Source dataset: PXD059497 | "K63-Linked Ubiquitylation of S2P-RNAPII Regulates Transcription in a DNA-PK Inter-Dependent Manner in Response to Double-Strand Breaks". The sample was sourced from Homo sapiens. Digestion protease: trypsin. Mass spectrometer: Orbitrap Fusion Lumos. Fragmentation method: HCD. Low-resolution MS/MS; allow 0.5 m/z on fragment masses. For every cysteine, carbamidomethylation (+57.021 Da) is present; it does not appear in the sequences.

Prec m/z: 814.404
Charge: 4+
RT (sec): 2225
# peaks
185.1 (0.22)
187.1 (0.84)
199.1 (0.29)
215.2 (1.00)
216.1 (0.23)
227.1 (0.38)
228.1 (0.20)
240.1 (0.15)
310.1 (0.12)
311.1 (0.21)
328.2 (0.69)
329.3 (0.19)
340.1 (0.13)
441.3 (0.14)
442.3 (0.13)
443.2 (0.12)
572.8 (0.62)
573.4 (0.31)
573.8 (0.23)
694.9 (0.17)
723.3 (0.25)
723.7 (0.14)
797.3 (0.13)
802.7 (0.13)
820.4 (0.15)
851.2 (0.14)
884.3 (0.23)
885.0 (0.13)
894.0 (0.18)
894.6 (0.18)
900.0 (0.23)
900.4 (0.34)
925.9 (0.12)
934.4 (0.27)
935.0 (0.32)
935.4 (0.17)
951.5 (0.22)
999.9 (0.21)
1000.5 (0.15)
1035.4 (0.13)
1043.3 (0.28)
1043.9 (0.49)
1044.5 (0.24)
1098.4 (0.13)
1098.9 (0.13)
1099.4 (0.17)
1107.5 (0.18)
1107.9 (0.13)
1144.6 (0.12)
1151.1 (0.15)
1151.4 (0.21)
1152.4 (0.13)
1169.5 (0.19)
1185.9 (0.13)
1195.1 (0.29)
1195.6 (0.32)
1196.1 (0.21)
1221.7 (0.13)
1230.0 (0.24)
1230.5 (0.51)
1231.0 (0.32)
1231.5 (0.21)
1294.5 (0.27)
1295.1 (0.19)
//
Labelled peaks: y10 = 1144.6; y10^2 = 572.8; y14^2 = 802.7; y15^2 = 884.3; y17^2 = 999.9; y18^2 = 1043.9; y19^2 = 1107.5; y20^2 = 1151.1; y22^2 = 1230.5; y23^2 = 1294.5; b2 = 215.2; b3 = 328.2; b4 = 441.3; b11 = 1169.5; b24^3 = 900.4; a2 = 187.1; y16^2 or b17^2 = 934.4
Candidate peptides:
* TLLLVQQASSQSMTYSEKDERESSLPNGR: 0.99
Elemental formula: C135H224N40O51S
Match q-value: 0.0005
Protein: Ras GTPase-activating protein nGAP (RASAL2, Q9UJF2)
Position in protein: 677-705
Organism: Homo sapiens
Observed mass: 3253.587 Da